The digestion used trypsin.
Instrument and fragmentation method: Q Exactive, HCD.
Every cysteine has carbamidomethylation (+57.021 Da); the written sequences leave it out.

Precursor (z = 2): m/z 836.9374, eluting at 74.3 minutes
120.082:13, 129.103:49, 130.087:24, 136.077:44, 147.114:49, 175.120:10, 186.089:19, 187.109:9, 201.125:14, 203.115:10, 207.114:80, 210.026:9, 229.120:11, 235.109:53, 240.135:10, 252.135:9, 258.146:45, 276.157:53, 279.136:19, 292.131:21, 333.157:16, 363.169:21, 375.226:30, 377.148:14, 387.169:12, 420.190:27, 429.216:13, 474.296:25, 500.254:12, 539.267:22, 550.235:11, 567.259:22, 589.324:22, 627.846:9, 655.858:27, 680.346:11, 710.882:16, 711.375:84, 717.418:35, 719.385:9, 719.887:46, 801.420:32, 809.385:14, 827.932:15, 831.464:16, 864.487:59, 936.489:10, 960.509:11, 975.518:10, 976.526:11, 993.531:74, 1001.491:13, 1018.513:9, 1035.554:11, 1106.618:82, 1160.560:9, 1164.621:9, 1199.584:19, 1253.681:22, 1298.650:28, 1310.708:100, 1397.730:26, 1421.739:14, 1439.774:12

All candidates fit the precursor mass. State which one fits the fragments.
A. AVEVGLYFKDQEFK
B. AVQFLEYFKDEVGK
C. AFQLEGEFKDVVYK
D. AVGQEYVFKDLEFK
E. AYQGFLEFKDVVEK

It is E, AYQGFLEFKDVVEK.

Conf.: firm
Ion assignments:
- y(1), 147.114
- y(2), 276.157
- y(3), 375.226
- y(4), 474.296
- y(5), 589.324
- y(6), 717.418
- y(7), 864.487
- y(8), 993.531
- y(9), 1106.618
- y(10), 1253.681
- y(11), 1310.708
- y(11)(2+), 655.858
- y(12)(2+), 719.887
- y(13)(2+), 801.420
- b(2), 235.109
- b(3), 363.169
- b(4), 420.190
- b(5), 567.259
- b(6), 680.346
- b(7), 809.385
- b(10), 1199.584
- b(11), 1298.650
- b(12), 1397.730
- y(1)-H2O, 129.103
- y(1)-NH3, 130.087
- y(2)-H2O, 258.146
- y(8)-H2O, 975.518
- y(12)-NH3, 1421.739
- y(12)-H2O(2+), 710.882
- y(12)-NH3(2+), 711.375
- b(5)-NH3, 550.235
- a(2), 207.114
- a(5), 539.267
- prec-H2O(2+), 827.932
- internal QG, 186.089
- internal VE-CO, 201.125
- internal VE, 229.120
- internal YQ, 292.131
- internal QGF, 333.157
- imm. F, 120.082
- imm. Y, 136.077
- y(8)-H2O M+1, 976.526